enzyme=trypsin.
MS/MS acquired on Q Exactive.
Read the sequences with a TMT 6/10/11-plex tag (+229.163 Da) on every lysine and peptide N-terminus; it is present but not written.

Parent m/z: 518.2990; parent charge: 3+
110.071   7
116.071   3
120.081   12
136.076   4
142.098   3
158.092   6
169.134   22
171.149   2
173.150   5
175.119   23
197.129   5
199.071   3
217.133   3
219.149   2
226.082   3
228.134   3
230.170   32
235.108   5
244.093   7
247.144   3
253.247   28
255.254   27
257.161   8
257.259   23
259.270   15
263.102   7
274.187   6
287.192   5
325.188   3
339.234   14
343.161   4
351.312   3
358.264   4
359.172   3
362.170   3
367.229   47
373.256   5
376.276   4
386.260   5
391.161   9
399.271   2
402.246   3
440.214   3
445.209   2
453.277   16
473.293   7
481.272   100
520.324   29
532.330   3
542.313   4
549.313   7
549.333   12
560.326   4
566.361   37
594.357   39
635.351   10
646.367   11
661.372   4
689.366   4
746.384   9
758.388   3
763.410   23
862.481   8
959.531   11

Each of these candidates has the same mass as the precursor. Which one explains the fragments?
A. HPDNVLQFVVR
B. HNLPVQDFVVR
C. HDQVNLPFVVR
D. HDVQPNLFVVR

B fits best. Series b and y, matched ions: 5 for A, 11 for B, 5 for C and 5 for D.

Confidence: 99%
Peak assignments:
- immonium H, 110.071
- immonium F, 120.081
- y1-NH3, 158.092
- int(PV-CO), 169.134
- y1, 175.119
- int(PV), 197.129
- int(FV-CO), 219.149
- int(NL), 228.134
- whole tag, 230.170
- int(DF-CO), 235.108
- int(QD), 244.093
- int(FV), 247.144
- y2-NH3, 257.161
- int(DF), 263.102
- y2, 274.187
- int(NLP), 325.188
- a1, 339.234
- int(VQD), 343.161
- int(DFV), 362.170
- b1, 367.229
- y3, 373.256
- int(QDF), 391.161
- int(PVQD), 440.214
- a2, 453.277
- b2, 481.272
- y4, 520.324
- a3, 566.361
- b3, 594.357
- y5, 635.351
- y6-NH3, 746.384
- y6, 763.410
- y7, 862.481
- y8, 959.531
Probable co-eluting peptide: GVSSESEPFNLR, charge 3, m/z 517.61; its peaks: b2 386.260, y3 402.246, b3 473.293, y4 549.313, b4 560.326, y5 646.367, b5 689.366